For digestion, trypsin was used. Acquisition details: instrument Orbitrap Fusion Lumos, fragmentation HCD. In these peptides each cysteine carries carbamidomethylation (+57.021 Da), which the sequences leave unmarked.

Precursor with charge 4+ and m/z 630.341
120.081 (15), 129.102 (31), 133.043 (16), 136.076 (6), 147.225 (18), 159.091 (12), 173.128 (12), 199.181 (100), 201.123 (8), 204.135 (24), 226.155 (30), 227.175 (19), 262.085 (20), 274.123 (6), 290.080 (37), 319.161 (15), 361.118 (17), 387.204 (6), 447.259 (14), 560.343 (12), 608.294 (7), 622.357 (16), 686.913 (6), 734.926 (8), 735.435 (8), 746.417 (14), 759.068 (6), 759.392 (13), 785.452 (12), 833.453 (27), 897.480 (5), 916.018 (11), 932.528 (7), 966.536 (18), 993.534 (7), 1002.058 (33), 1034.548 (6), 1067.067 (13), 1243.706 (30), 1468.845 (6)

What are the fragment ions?
a2 = 199.18; internal CE = 290.08; y18(2+) = 1002.06; y1-H2O = 129.10; y11 = 1243.71; internal PK = 226.16; y7 = 833.45; y2 = 204.14; internal CE-CO = 262.09; b2 = 227.18; y17(2+) = 966.54; internal CEA = 361.12; C(cam) immonium = 133.04; y11(2+) = 622.36; y3 = 319.16; F immonium = 120.08; y4 = 447.26; y6 = 746.42; y14(2+) = 785.45; W immonium = 159.09; internal TV-CO = 173.13; y5 = 560.34; y16(2+) = 916.02; internal TV = 201.12; y13(2+) = 734.93; y18-NH3(2+) = 993.53; y8 = 932.53; y13 = 1468.85; b3 = 387.20; internal IC = 274.12

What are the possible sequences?
  LICEATNFTPKPITVSWLKDGK | firm

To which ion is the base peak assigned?
At m/z 199.181 the ion is a2, which denotes the first 2 residues (LI), charge 1+, minus CO.

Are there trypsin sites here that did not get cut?
1 missed: after K19.